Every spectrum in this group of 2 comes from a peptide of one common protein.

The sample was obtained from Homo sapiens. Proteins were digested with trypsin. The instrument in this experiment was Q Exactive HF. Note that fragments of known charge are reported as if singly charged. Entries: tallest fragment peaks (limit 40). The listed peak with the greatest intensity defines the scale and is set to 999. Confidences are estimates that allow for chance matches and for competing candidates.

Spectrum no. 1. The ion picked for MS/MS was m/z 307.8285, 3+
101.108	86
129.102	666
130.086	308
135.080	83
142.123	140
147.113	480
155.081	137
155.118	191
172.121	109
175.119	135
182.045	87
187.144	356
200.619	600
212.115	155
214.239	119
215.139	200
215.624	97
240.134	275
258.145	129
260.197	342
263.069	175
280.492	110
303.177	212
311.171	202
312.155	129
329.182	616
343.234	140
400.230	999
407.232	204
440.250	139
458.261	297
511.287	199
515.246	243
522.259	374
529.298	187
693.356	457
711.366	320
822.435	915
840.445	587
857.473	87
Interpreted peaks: [(101.108, "a1"), (129.102, "y1-H2O"), (130.086, "y1-NH3"), (147.113, "y1"), (240.134, "b2-H2O"), (258.145, "b2"), (260.197, "y2"), (311.171, "b3-H2O"), (312.155, "b3-NH3"), (329.182, "b3"), (343.234, "y3-CH4SO"), (407.232, "y3"), (458.261, "y4-CH4SO"), (515.246, "b5"), (522.259, "y4"), (529.298, "y5-CH4SO"), (711.366, "b7-CH4SO")]
Peptide call: KEAADM[+15.9949]LK (secure)

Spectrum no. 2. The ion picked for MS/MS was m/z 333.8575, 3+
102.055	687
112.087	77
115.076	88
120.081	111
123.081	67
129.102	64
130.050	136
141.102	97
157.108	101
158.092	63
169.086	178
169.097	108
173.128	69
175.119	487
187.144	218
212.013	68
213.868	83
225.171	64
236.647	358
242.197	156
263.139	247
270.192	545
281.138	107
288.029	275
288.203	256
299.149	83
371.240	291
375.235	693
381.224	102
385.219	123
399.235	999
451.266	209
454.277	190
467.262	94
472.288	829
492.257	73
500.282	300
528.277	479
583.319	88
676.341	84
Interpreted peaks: [(102.055, "immonium E"), (112.087, "immonium R-NH3"), (157.108, "y1-H2O"), (158.092, "y1-NH3"), (175.119, "y1"), (236.647, "y4++"), (242.197, "a2"), (270.192, "b2"), (288.203, "y2"), (371.240, "a3"), (375.235, "y3"), (381.224, "b3-H2O"), (399.235, "b3"), (454.277, "y4-H2O"), (472.288, "y4"), (500.282, "p++"), (528.277, "b4"), (583.319, "y5-H2O")]
Peptide call: RLEEPSLR (secure)

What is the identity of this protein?
Dynamin-1-like protein (DNM1L, O00429).

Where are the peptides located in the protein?
RLEEPSLR (423-430), KEAADMLK (711-718).

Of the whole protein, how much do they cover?
2% of the protein: 16 of 736 residues.